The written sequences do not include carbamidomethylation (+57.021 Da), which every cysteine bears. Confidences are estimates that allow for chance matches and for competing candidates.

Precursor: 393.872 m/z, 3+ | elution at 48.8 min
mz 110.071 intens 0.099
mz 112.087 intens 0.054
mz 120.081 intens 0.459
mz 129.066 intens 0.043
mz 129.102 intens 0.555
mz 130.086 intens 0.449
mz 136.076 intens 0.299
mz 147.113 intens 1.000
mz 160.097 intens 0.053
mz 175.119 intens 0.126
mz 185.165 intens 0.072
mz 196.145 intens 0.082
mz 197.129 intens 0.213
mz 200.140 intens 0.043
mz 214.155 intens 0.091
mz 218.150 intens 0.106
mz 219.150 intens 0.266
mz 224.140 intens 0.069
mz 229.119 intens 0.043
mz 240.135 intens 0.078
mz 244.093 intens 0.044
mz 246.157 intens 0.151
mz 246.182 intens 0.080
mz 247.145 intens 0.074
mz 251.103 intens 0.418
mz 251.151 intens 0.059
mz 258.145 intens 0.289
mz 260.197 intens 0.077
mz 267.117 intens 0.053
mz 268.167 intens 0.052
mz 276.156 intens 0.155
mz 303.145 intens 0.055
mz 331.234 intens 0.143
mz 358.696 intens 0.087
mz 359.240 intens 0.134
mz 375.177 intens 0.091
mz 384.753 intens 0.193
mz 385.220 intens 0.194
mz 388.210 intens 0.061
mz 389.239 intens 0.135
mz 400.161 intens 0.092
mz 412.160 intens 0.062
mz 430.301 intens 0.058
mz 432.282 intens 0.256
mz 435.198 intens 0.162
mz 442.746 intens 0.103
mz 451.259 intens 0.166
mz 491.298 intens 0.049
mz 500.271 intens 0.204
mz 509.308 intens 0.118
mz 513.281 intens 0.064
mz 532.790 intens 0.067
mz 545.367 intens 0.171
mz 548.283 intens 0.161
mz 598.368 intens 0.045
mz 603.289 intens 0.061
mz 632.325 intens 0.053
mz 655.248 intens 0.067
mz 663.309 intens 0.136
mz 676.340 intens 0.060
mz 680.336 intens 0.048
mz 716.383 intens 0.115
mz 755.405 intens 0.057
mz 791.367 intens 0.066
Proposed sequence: DYRIDQLEK
Chance of being right: 0.99
Molecular formula: C51H82N14O18
Backbone bonds with an ion: 8 of 8
Interpreted peaks: [(112.087, "imm. R-NH3"), (129.102, "y1-H2O"), (130.086, "y1-NH3"), (136.076, "imm. Y"), (147.113, "y1"), (229.119, "internal-ID"), (244.093, "internal-DQ"), (251.103, "a2"), (258.145, "y2-H2O"), (276.156, "y2"), (385.220, "internal-RID"), (389.239, "y3"), (435.198, "b3"), (442.746, "y7-NH3^2"), (451.259, "y7^2"), (500.271, "y4-NH3"), (513.281, "internal-RIDQ"), (532.790, "y8^2"), (548.283, "b4"), (632.325, "y5"), (663.309, "b5"), (791.367, "b6")]

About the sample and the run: The digesting enzyme was trypsin. The instrument was Orbitrap Exploris 480, and the fragmentation method was HCD.